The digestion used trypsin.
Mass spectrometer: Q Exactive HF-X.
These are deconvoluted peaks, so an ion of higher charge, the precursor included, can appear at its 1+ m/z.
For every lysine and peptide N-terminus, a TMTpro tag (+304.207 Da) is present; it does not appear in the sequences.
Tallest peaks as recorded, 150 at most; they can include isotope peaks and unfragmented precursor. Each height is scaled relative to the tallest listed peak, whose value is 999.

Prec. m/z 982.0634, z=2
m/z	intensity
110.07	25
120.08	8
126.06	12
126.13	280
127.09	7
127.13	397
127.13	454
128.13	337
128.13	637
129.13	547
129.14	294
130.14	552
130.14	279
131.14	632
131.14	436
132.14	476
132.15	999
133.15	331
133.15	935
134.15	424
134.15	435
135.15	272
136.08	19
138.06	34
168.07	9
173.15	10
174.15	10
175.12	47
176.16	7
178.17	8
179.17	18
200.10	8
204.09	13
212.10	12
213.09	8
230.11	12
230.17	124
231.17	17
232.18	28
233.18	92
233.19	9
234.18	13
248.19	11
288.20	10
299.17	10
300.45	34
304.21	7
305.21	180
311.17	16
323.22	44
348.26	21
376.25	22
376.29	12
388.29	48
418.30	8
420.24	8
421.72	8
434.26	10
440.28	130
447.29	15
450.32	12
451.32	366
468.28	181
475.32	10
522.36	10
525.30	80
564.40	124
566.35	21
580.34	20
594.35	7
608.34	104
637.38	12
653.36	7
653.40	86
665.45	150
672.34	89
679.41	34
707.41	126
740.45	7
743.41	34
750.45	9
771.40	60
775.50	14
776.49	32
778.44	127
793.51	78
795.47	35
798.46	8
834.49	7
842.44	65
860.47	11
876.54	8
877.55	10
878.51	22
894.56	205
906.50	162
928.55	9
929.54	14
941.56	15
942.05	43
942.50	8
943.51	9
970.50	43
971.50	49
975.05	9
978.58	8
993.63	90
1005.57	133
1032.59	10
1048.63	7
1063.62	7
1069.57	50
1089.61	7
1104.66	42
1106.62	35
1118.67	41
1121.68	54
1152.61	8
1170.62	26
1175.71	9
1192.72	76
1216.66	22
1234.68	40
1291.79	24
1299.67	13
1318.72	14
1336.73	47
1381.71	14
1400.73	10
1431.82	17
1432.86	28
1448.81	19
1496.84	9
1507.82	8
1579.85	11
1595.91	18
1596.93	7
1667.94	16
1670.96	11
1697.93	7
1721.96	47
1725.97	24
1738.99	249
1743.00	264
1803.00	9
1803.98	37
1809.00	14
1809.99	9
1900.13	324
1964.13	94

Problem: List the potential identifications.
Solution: YGM[Oxidation]VAQVTQTLK (99%)

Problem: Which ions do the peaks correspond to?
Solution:
m/z 451.32: y1
m/z 564.40: y2
m/z 665.45: y3
m/z 793.51: y4
m/z 894.56: y5
m/z 993.63: y6
m/z 1121.68: y7
m/z 1192.72: y8
m/z 1291.79: y9
m/z 468.28: b1
m/z 525.30: b2
m/z 672.34: b3
m/z 771.40: b4
m/z 842.44: b5
m/z 970.50: b6
m/z 1069.57: b7
m/z 1170.62: b8
m/z 775.50: y4-H2O
m/z 776.49: y4-NH3
m/z 876.54: y5-H2O
m/z 1104.66: y7-NH3
m/z 608.34: b3-CH4SO
m/z 707.41: b4-CH4SO
m/z 778.44: b5-CH4SO
m/z 906.50: b6-CH4SO
m/z 1005.57: b7-CH4SO
m/z 1106.62: b8-CH4SO
m/z 1152.61: b8-H2O
m/z 1234.68: b9-CH4SO
m/z 1381.71: b10-H2O
m/z 1448.81: b11-CH4SO
m/z 440.28: a1
m/z 743.41: a4
m/z 942.50: a6
m/z 299.17: internal-VAQ
m/z 136.08: imm(Y)
m/z 305.21: cleaved tag
m/z 126.13: reporter
m/z 127.13: reporter
m/z 127.13: reporter
m/z 128.13: reporter
m/z 128.13: reporter
m/z 129.13: reporter
m/z 129.14: reporter
m/z 130.14: reporter
m/z 130.14: reporter
m/z 131.14: reporter
m/z 131.14: reporter
m/z 132.14: reporter
m/z 132.15: reporter
m/z 133.15: reporter
m/z 133.15: reporter
m/z 134.15: reporter
m/z 134.15: reporter
m/z 135.15: reporter
m/z 943.51: a6 iso1
m/z 971.50: b6 iso1

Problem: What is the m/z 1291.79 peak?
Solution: The ion at m/z 1291.79 is y9, corresponding to the last 9 residues (VAQVTQTLK), charge 1+.

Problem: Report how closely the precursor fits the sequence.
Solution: Error in ppm: +0.9 (calculated m/z 982.0625).

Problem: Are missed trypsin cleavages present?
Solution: Zero missed sites.